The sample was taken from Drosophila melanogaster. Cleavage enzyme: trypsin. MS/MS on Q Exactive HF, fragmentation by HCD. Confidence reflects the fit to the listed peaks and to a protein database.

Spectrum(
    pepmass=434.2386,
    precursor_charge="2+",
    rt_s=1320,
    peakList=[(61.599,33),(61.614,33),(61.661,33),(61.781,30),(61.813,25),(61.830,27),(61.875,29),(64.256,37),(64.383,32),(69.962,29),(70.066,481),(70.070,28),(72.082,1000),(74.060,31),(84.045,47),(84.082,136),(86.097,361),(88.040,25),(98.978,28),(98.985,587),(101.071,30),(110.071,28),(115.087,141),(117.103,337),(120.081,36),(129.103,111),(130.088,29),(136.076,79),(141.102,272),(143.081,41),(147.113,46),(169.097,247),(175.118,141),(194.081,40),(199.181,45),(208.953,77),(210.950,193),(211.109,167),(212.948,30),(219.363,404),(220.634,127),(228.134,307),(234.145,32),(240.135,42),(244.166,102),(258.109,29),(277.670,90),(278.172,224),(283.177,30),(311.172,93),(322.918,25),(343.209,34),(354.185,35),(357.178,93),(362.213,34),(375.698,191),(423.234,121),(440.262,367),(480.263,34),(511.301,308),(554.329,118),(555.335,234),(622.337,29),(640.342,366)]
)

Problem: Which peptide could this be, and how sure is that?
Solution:
* VQEAPPAR [secure]

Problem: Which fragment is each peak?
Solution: y1 175.118, y3 343.209, y4 440.262, y4^2 220.634, y5 511.301, y6 640.342, b2 228.134, b3 357.178, y4-17 423.234, y6-18 622.337, y7-18^2 375.698, b2-17 211.109, internal AP-28 141.102, internal AP 169.097, internal QE 258.109, Imm-P 70.066, Imm-V 72.082, Imm-E-18 84.045, Imm-Q 101.071

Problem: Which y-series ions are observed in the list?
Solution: y1, y3, y4, y5 and y6.

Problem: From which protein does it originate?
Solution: COP9 signalosome complex subunit 8 (CSN8, Q7KTH8), residues 157 to 164.

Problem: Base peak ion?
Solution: Assignment for m/z 72.082: Imm-V, i.e. the immonium ion of valine.

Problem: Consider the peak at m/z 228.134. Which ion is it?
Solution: Peak at m/z 228.134, assigned b2: the first 2 residues (VQ), charge 1+.